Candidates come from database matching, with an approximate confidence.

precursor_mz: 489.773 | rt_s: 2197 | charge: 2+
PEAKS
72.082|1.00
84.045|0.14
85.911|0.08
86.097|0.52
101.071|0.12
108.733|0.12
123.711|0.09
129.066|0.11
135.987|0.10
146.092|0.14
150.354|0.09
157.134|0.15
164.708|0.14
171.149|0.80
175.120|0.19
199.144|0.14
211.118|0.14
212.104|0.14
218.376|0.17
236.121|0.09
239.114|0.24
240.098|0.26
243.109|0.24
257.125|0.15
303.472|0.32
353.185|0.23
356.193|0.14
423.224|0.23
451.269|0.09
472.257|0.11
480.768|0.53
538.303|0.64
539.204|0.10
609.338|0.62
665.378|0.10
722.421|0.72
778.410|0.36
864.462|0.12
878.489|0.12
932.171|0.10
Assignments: 175.120 [y1+ +R], 451.269 [y3+ +YI], 538.303 [y4+ +S], 609.338 [y5+ +A], 722.421 [y6+ +L], 257.125 [b2+ +QQ], 239.114 [b2-H2O+], 240.098 [b2-NH3+], 353.185 [b3-NH3+], 101.071 [a1+], 480.768 [precursor-H2O++], 84.045 [imm(Q-NH3)], 86.097 [imm(L/I)]
Peptide candidates: {"QQLASYIR": 0.99}
PTMs: none; Theoretical neutral mass: 977.5294 Da; Bond coverage: 5 of 7; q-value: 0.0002; Protein match: LD43819p (Dmel\CG1416, Q9V9Q4); Position in protein: 149-156; Organism: Drosophila melanogaster; Neutral mass: 977.531 Da; Stretches of unproven order: Y6-I7

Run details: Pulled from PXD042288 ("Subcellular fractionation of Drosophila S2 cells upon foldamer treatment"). organism=Drosophila melanogaster. The sample: material: cultured cells; medium: Schneider's Drosophila medium; time: 48 h. The digest was prepared with trypsin. Acquisition details: instrument Q Exactive HF, fragmentation HCD.